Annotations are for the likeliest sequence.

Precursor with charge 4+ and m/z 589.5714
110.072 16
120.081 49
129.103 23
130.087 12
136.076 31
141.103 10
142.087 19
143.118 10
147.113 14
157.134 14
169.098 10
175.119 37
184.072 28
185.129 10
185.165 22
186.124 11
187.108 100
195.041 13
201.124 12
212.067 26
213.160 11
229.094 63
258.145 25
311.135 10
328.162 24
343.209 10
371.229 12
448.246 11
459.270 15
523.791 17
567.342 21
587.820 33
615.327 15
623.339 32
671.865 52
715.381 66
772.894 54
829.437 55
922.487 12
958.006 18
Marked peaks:
120.081 → imm(F)
141.103 → PA-CO internal
157.134 → IA-CO internal
169.098 → PA internal
175.119 → y1
185.129 → IA internal
185.165 → VI-CO internal
212.067 → b2-NH3
213.160 → VI internal
229.094 → b2
258.145 → AK[Carboxymethyl] internal
311.135 → b3-NH3
328.162 → b3
343.209 → y3
371.229 → IAK[Carboxymethyl] internal
448.246 → y12^3
459.270 → y8^2
523.791 → y9^2
587.820 → y10^2
615.327 → y16^3
623.339 → y11^2
671.865 → y12^2
715.381 → y13^2
772.894 → y14^2
829.437 → y15^2
922.487 → y16^2
958.006 → y17^2
Best match: NNVIAK[Carboxymethyl]LDSPAQELTFGRPAR
Confidence in the match: moderate

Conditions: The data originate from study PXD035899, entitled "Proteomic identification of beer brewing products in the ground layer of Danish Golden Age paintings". Sample details: material: painting ground layer (canvas). Proteolytic enzyme: trypsin. Fragmentation: HCD; instrument: Q Exactive HF.